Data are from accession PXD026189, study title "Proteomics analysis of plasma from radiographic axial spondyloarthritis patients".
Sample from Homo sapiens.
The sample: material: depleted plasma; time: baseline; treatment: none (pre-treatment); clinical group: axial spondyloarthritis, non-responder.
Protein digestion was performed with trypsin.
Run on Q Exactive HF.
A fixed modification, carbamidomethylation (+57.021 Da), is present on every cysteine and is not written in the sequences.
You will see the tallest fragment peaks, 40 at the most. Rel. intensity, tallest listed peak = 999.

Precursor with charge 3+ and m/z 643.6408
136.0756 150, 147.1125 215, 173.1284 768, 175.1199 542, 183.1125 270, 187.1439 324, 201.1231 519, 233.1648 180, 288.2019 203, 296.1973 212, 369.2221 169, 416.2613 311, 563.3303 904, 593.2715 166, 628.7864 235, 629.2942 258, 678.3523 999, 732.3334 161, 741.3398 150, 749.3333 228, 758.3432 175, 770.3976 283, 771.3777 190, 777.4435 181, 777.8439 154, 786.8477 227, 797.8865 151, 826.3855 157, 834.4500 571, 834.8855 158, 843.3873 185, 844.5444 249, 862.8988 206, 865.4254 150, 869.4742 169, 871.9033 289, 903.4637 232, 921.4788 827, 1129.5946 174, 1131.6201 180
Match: none found